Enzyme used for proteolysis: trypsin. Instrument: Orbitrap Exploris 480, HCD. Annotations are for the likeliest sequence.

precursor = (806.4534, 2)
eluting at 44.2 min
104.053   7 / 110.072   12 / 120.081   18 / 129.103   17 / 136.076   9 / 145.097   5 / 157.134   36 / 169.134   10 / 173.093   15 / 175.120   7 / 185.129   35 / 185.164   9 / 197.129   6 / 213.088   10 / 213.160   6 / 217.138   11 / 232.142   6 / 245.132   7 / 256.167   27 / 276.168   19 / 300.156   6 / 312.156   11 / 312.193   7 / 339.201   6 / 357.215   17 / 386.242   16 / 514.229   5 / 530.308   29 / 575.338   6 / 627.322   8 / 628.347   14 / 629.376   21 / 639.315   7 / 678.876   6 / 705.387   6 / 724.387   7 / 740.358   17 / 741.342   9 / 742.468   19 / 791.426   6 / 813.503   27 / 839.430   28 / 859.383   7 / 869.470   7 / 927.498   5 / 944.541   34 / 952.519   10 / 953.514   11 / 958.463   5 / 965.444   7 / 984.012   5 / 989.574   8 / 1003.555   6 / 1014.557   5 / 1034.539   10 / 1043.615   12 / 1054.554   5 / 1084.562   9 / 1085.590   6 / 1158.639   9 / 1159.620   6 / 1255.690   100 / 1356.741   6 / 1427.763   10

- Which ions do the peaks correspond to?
  175.120 (y1), 232.142 (y2), 530.308 (y5), 629.376 (y6), 742.468 (y7), 813.503 (y8), 944.541 (y9), 1043.615 (y10), 1158.639 (y11), 1255.690 (y12), 628.347 (y12++), 1356.741 (y13), 678.876 (y13++), 1427.763 (y14), 185.129 (b2), 256.167 (b3), 357.215 (b4), 705.387 (y14-H2O++), 339.201 (b4-H2O), 157.134 (a2), 145.097 (int(AT-CO)), 173.093 (int(AT)), 185.164 (int(LV-CO)), 213.088 (int(PD)), 213.160 (int(LV)), 312.156 (int(PDV)), 627.322 (int(PDVMAL)), 104.053 (imm M)

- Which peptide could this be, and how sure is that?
  AIATPDVMALVGQIGR
Estimated confidence: confident
Other contenders: none

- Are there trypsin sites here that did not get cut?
  None.

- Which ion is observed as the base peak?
  m/z 1255.690 is labelled y12, which refers to the last 12 residues (PDVMALVGQIGR), charge 1+.

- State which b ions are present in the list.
  b2, b3 and b4.

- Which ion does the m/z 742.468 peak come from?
  m/z 742.468 is y7: the last 7 residues (LVGQIGR), charge 1+.